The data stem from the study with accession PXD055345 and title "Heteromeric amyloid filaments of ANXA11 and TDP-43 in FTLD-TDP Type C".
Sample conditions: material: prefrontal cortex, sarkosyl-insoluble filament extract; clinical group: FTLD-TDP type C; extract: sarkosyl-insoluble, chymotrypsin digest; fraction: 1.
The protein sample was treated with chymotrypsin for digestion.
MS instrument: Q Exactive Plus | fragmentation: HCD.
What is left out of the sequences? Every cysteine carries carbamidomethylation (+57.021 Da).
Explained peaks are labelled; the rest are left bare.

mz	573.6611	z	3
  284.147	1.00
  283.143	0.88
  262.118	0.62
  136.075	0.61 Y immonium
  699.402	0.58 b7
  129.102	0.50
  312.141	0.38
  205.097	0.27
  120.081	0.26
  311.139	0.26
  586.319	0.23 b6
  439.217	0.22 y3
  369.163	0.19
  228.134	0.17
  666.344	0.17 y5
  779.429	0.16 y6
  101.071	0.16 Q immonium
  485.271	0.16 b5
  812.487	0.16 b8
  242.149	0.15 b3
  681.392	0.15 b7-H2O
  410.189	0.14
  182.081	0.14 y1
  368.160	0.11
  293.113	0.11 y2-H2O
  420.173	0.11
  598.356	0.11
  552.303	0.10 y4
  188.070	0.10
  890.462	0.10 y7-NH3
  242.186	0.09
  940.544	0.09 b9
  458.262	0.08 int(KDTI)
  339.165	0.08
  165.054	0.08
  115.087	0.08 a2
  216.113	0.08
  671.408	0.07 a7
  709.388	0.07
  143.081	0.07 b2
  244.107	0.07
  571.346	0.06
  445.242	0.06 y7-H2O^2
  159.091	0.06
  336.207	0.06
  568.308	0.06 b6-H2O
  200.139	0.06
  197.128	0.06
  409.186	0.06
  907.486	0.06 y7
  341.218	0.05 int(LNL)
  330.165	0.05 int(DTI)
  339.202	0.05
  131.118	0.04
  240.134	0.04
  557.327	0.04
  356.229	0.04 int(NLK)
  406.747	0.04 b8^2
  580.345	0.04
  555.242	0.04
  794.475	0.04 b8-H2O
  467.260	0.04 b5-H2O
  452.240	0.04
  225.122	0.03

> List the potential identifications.
AAVKDTILQLNLKEY
P(correct): 0.99
Runners-up: none in contention

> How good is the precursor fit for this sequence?
m/z (calc) = 573.6611; error = 0.0 ppm.